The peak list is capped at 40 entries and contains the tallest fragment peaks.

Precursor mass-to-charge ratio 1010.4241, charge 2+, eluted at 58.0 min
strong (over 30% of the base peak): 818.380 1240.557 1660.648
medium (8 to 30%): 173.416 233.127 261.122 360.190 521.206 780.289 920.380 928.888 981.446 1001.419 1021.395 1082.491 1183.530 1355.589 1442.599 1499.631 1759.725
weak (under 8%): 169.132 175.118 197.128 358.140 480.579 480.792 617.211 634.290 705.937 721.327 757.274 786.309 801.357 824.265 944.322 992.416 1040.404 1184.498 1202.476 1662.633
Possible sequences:
- YPVC(cm)GSDGTTYPSGC(cm)QLR: 99%
Intensity explained: 88%; Measured neutral mass: 2018.834 Da
Interpreted peaks:
y7	818.380
y15	1660.648
y11	1240.557
y14	1499.631
b2	261.122
y17++	928.888
y8	981.446
y9	1082.491
p-H2O++	1001.419
y16	1759.725
y12	1355.589
a2	233.127
b7	780.289
y10	1183.530
y13	1442.599
b4	521.206
b3	360.190
y17-NH3++	920.380
b10-H2O	1021.395
internal PVC(cm)	358.140
b11	1202.476
internal PV	197.128
y1	175.118
internal PV-CO	169.132
y6	721.327
y5	634.290
y7-NH3	801.357

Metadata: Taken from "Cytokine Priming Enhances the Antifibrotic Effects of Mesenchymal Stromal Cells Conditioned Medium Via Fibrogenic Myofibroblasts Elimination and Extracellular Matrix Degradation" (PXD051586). Species sampled: Homo sapiens. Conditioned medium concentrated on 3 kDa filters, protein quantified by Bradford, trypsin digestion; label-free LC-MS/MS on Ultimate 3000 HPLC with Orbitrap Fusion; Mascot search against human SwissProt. Conditions of this sample: strain: adipose-derived mesenchymal stromal cells; material: conditioned medium; treatment: none (resting); extract: proteins retained on 3 kDa filter. The enzyme used for digestion was trypsin. The measurements were made on Orbitrap Fusion.